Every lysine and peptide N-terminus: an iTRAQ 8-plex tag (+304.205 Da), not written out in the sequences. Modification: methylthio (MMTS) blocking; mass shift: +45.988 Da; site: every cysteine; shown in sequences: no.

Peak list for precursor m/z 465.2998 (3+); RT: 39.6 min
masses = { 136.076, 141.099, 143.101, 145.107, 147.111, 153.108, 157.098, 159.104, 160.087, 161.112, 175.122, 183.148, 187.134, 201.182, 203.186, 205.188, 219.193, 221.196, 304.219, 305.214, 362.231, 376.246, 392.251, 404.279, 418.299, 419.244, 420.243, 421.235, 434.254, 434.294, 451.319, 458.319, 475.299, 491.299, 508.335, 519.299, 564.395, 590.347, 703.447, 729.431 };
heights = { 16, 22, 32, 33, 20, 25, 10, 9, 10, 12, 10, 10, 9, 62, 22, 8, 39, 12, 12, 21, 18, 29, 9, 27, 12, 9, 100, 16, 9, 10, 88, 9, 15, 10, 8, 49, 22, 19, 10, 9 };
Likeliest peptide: DVPLTIK, probability 98%
Molecular formula: C50[13C]14H112N14[15N]2O17 | Intensity explained: 34% | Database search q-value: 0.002 | Protein match: Lysosomal acid glucosylceramidase (GBA1, P04062) | Organism: Homo sapiens | Precursor neutral mass: 1392.878 Da
Fragment matches:
* 420.243 = b1
* 451.319 = y1
* 519.299 = b2
* 564.395 = y2
* 491.299 = a2
* 434.294 = y1-NH3
* 729.431 = b4
* 392.251 = a1

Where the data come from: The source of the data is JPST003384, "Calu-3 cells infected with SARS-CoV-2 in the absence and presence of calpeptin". Taxon: Homo sapiens. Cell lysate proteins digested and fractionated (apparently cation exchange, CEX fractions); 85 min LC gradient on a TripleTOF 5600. The enzyme used for digestion was trypsin. What were the spectra measured on? TripleTOF 5600.